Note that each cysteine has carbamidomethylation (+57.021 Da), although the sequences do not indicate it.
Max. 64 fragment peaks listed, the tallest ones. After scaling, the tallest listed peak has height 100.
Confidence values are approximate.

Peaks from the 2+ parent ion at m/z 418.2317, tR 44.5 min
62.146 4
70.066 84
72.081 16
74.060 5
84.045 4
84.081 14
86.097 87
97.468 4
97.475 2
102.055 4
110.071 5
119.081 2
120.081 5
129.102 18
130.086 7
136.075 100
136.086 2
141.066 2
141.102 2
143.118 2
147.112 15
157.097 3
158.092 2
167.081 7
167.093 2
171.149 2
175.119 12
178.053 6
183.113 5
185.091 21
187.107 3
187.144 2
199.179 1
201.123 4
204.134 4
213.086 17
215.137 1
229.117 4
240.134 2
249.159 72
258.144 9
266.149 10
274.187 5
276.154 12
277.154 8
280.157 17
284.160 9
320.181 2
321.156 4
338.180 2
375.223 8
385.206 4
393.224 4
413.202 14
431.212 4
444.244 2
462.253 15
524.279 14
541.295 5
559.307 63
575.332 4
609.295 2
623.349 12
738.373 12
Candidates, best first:
* LYPSVEK, probability 98%
Formula: C39H62N8O12 | Calculated mass: 834.4487 Da | Intensity explained: 80% | Taxon: Mus musculus | Neutral mass: 834.449 Da
Interpreted peaks:
- 147.112: y(1)
- 276.154: y(2)
- 375.223: y(3)
- 462.253: y(4)
- 559.307: y(5)
- 280.157: y(5)++
- 277.154: b(2)
- 129.102: y(1)-H2O
- 130.086: y(1)-NH3
- 258.144: y(2)-H2O
- 444.244: y(4)-H2O
- 541.295: y(5)-H2O
- 249.159: a(2)
- 157.097: int. PS-CO
- 167.081: int. PS-H2O
- 185.091: int. PS
- 187.107: int. SV
- 201.123: int. VE-CO
- 229.117: int. VE
- 266.149: int. PSV-H2O
- 284.160: int. PSV
- 413.202: int. PSVE
- 70.066: immonium P
- 72.081: immonium V
- 84.045: immonium E-H2O
- 84.081: immonium K-NH3
- 86.097: immonium L/I
- 102.055: immonium E
- 136.075: immonium Y

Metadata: The sample under study is from Mus musculus. Recorded for this sample: genotype: wild type. The sample was digested using trypsin. Acquisition details: instrument Q Exactive Plus, fragmentation HCD.